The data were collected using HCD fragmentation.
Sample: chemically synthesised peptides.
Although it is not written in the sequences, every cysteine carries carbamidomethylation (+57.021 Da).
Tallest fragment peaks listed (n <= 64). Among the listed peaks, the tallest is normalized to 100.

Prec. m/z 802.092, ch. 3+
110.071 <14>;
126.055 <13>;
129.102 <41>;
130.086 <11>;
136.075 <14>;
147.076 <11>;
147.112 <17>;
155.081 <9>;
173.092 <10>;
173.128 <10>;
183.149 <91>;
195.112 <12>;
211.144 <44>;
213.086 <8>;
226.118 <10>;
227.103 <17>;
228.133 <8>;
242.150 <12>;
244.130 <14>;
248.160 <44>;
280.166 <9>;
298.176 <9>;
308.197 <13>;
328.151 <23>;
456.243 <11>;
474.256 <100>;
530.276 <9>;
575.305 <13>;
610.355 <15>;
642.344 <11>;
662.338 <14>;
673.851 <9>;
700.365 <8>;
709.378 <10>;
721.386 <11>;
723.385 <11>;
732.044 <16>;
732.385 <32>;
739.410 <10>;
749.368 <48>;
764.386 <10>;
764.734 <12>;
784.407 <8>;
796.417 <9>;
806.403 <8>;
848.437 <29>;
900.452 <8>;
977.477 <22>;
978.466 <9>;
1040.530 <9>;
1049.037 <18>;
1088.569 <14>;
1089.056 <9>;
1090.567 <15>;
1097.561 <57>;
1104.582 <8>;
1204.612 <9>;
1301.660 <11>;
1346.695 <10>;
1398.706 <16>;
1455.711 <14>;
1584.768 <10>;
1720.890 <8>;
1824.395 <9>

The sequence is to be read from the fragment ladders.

The precursor at m/z 802.092, charge 3+, has a neutral mass of 2403.254 Da.

y series, read from the C-terminus, starting from water plus a proton (19.018):
y1 147.112: +128.094 = K
y2 248.160: +101.048 = T
y4 474.256: +226.096 = a mass that would fit E + P
y5 575.305: +101.049 = T
y6 662.338: +87.033 = S
y7 749.368: +87.030 = S
y8 848.437: +99.069 = V
y9 977.477: +129.040 = E
y10 1090.567: +113.090 = L/I
y11 1204.612: +114.045 = N
y12 1301.660: +97.048 = P
y13 1398.706: +97.046 = P
y14 1455.711: +57.005 = G
y15 1584.768: +129.057 = E
How far from the last y ion to MH+? 819.49 = residues not identified by this step

Start at 1.007 (a proton) and follow the b series from the N-terminus:
b2 211.144: +210.137 = a mass that would fit L/I + P
b3 308.197: +97.053 = P

The complement of y 1584.768 lies 512.30 from b 308.197: residues not identified by this step

Putting the steps together: [210.137 Da]P[512.30 Da]EGPPNLEVSST[226.096 Da]TK. This is not a full sequence. L is written for L/I.

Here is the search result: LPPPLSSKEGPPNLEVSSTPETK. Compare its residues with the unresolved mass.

Gap 210.137 -> LP (210.137)
Gap 512.30 -> PLSSK (512.296)
Gap 226.096 -> PE (226.095)
Total: 2403.253 Da calculated, 2403.254 Da from the precursor.

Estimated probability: 0.99
Assigned peaks: {"147.11": "y1", "248.16": "y2", "474.26": "y4", "575.31": "y5", "662.34": "y6", "749.37": "y7", "848.44": "y8", "977.48": "y9", "1090.57": "y10", "1204.61": "y11", "1301.66": "y12", "1398.71": "y13", "1455.71": "y14", "1584.77": "y15", "900.45": "y17 2+", "1049.04": "y20 2+", "1097.56": "y21 2+", "732.04": "y21 3+", "211.14": "b2", "308.20": "b3", "129.10": "y1-H2O", "130.09": "y1-NH3", "456.24": "y4-H2O", "1040.53": "y20-NH3 2+", "1088.57": "y21-H2O 2+", "1089.06": "y21-NH3 2+", "183.15": "a2", "796.42": "p-NH3 3+", "155.08": "int. GP", "195.11": "int. PP", "227.10": "int. PE", "228.13": "int. NL", "280.17": "int. PLS-H2O", "298.18": "int. PLS", "328.15": "int. TPE", "610.36": "int. PPLSSK", "642.34": "int. PLSSKE", "732.39": "y21 3+ isotope"}